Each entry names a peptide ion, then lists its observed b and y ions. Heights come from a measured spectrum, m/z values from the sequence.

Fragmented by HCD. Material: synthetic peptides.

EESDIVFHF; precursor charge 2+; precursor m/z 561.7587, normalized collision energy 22
"166.0863","3" (y(1))
"259.0925","16" (b(2))
"303.1452","16" (y(2))
"331.6867","1" (y(5)++)
"346.1245","1" (b(3))
"389.2001","1" (y(6)++)
"432.7162","11" (y(7)++)
"450.2136","48" (y(3))
"461.1514","3" (b(4))
"479.2193","1" (b(8)++)
"497.2375","1" (y(8)++)
"549.2820","100" (y(4))
"574.2355","2" (b(5))
"662.3661","24" (y(5))
"673.3039","1" (b(6))
"777.3930","14" (y(6))
"820.3723","1" (b(7))
"864.4250","38" (y(7))
"957.4312","1" (b(8))
"993.4677","1" (y(8))

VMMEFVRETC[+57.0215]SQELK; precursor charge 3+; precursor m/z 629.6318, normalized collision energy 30
"147.1128","11" (y(1))
"231.1162","15" (b(2))
"260.1969","9" (y(2))
"389.2395","2" (y(3))
"575.7797","2" (y(9)++)
"625.3139","5" (y(10)++)
"698.8481","17" (y(11)++)
"763.3694","30" (y(12)++)
"764.3607","5" (y(6))
"828.8896","100" (y(13)++)
"865.4084","5" (y(7))
"894.4099","34" (y(14)++)

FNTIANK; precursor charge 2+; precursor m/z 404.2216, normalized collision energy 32
"147.1128","62" (y(1))
"261.1557","62" (y(2))
"262.1186","40" (b(2))
"332.1928","100" (y(3))
"445.2769","27" (y(4))
"546.3246","59" (y(5))
"660.3675","38" (y(6))

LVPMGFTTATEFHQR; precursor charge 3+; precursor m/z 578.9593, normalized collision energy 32
"175.1190","20" (y(1))
"213.1598","44" (b(2))
"220.6219","9" (y(3)++)
"294.1561","15" (y(4)++)
"303.1775","35" (y(2))
"310.2125","2" (b(3))
"358.6774","5" (y(5)++)
"409.2012","23" (y(6)++)
"440.2365","52" (y(3))
"444.7198","14" (y(7)++)
"495.2436","22" (y(8)++)
"545.7675","43" (y(9)++)
"587.3049","61" (y(4))
"619.3016","17" (y(10)++)
"647.8124","100" (y(11)++)
"713.3326","62" (y(12)++)
"716.3475","46" (y(5))
"761.8590","78" (y(13)++)
"811.3932","1" (y(14)++)
"817.3951","79" (y(6))
"888.4323","57" (y(7))
"989.4799","53" (y(8))
"1090.5276","46" (y(9))
"1237.5961","8" (y(10))
"1294.6174","31" (y(11))
"1295.6340","16" (b(12))
"1425.6580","7" (y(12))

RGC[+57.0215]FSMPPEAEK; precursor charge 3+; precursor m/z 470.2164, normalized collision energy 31
"147.1128","25" (y(1))
"187.5839","3" (b(3)++)
"214.1299","1" (b(2))
"287.1476","3" (y(5)++)
"304.6341","14" (b(5)++)
"335.6740","44" (y(6)++)
"347.1925","10" (y(3))
"374.1605","23" (b(3))
"476.2351","6" (y(4))
"521.2289","15" (b(4))
"573.2878","47" (y(5))
"608.2609","62" (b(5))
"670.3406","100" (y(6))
"739.3015","25" (b(6))
"801.3811","5" (y(7))

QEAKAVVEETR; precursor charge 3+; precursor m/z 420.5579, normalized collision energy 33
"175.1190","16" (y(1))
"258.1085","2" (b(2))
"276.1666","54" (y(2))
"317.1638","2" (y(5)++)
"329.1456","2" (b(3))
"405.2092","38" (y(3))
"457.2405","1" (b(4))
"466.2640","3" (y(8)++)
"501.7826","1" (y(9)++)
"528.2776","2" (b(5))
"534.2518","100" (y(4))
"566.3038","2" (y(10)++)
"627.3461","2" (b(6))
"633.3203","59" (y(5))
"732.3887","13" (y(6))
"803.4258","15" (y(7))
"931.5208","1" (y(8))

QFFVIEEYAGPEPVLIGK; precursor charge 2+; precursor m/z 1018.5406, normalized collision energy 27
"147.1128","9" (y(1))
"204.1343","55" (y(2))
"276.1343","30" (b(2))
"317.2183","14" (y(3))
"423.2027","64" (b(3))
"430.3024","30" (y(4))
"522.2711","38" (b(4))
"626.4236","37" (y(6))
"764.3978","15" (b(6))
"852.5189","33" (y(8))
"893.4404","16" (b(7))
"909.5404","100" (y(9))
"980.5775","65" (y(10))
"1056.5037","15" (b(8))
"1127.5408","24" (b(9))
"1143.6409","42" (y(11))
"1184.5623","17" (b(10))
"1272.6835","39" (y(12))
"1401.7261","60" (y(13))
"1410.6576","14" (b(12))
"1514.8101","45" (y(14))
"1613.8785","13" (y(15))

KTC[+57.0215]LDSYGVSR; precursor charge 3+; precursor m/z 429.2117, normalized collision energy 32
"175.1190","15" (y(1))
"181.1133","1" (y(3)++)
"209.6241","1" (y(4)++)
"230.1499","1" (b(2))
"262.1510","24" (y(2))
"291.1557","1" (y(5)++)
"361.2194","18" (y(3))
"390.1806","8" (b(3))
"418.2408","100" (y(4))
"503.2646","8" (b(4))
"528.7426","3" (y(9)++)
"581.3042","12" (y(5))
"618.2916","9" (b(5))
"668.3362","7" (y(6))
"705.3236","12" (b(6))
"783.3632","1" (y(7))
"925.4084","1" (b(8))

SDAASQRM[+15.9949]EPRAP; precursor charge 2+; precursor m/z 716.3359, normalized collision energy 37
"116.0706","14" (y(1))
"187.1077","8" (y(2))
"203.0663","16" (b(2))
"274.1034","25" (b(3))
"343.2088","8" (y(3))
"345.1405","7" (b(4))
"440.2616","100" (y(4))
"569.3042","7" (y(5))
"615.3064","24" (y(11)++)
"623.2856","7" (b(11)++)
"716.3322","79" (b(7))
"716.3396","79" (y(6))
"992.4102","13" (b(9))

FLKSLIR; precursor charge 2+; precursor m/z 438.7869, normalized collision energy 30
"175.1190","8" (y(1))
"261.1598","8" (b(2))
"288.2030","4" (y(2))
"308.7107","22" (y(5)++)
"365.2527","13" (y(6)++)
"389.2547","1" (b(3))
"401.2871","6" (y(3))
"476.2867","2" (b(4))
"488.3191","65" (y(4))
"589.3708","1" (b(5))
"616.4141","100" (y(5))
"729.4981","15" (y(6))

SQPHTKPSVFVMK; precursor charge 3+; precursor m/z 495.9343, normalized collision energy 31
"147.1128","27" (y(1))
"216.0979","64" (b(2))
"278.1533","27" (y(2))
"377.2217","9" (y(3))
"404.2253","16" (y(7)++)
"432.2221","1" (b(8)++)
"450.2096","2" (b(4))
"468.2728","1" (y(8)++)
"481.7563","1" (b(9)++)
"518.7966","3" (y(9)++)
"524.2901","14" (y(4))
"551.2573","2" (b(5))
"555.2905","2" (b(10)++)
"587.3260","39" (y(10)++)
"604.8248","1" (b(11)++)
"623.3585","5" (y(5))
"635.8525","100" (y(11)++)
"679.3522","2" (b(6))
"710.3906","9" (y(6))
"807.4433","42" (y(7))
"935.5383","12" (y(8))
"1036.5859","34" (y(9))
"1109.5739","1" (b(10))
"1173.6449","2" (y(10))

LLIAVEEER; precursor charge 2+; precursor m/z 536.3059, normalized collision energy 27
"175.1190","4" (y(1))
"227.1754","100" (b(2))
"304.1616","6" (y(2))
"331.1612","4" (y(5)++)
"340.2595","19" (b(3))
"366.6798","1" (y(6)++)
"411.2966","9" (b(4))
"423.2218","22" (y(7)++)
"433.2041","7" (y(3))
"479.7638","2" (y(8)++)
"510.3650","2" (b(5))
"562.2467","28" (y(4))
"639.4076","1" (b(6))
"661.3151","49" (y(5))
"732.3522","92" (y(6))
"845.4363","91" (y(7))
"958.5204","7" (y(8))